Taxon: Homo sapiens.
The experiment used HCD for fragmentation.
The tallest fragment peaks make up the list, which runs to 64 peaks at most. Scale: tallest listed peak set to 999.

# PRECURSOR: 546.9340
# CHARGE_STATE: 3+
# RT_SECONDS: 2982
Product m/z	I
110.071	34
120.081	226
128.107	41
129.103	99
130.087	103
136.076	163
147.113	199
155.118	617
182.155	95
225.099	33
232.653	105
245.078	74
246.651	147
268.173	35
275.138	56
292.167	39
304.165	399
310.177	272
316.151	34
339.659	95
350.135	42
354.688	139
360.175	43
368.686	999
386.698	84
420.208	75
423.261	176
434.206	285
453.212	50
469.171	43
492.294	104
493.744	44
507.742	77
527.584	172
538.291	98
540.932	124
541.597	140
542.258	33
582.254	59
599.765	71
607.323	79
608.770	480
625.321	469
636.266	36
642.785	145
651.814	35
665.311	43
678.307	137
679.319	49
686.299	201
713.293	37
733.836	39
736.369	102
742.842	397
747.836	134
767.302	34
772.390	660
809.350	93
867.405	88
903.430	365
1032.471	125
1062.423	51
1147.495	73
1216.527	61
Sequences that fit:
- [+42.0106]-LISHNEMFSDIYK: 0.99
Modifications: acetylation on the N-terminus | Theoretical neutral mass: 1637.7759 Da | Cleavages seen: 8 of 12 | Observed mass: 1637.780 Da | Order not shown by the fragments: L1-N5
Assigned peaks:
imm H 110.071
imm F 120.081
a1 128.107
y1-H2O 129.103
y1-NH3 130.087
imm Y 136.076
y1 147.113
internal SH 225.099
y2-H2O 292.167
b5²⁺ 304.165
y2 310.177
internal SDI 316.151
internal FSD 350.135
b6-NH3²⁺ 360.175
b6²⁺ 368.686
y6²⁺ 386.698
y3 423.261
b7²⁺ 434.206
b8²⁺ 507.742
y4 538.291
prec-H2O³⁺ 540.932
b10-H2O²⁺ 599.765
b5 607.323
b10²⁺ 608.770
y5 625.321
b11²⁺ 665.311
y12-NH3²⁺ 733.836
b6 736.369
y6 772.390
b7 867.405
y7 903.430
y8 1032.471
b10 1216.527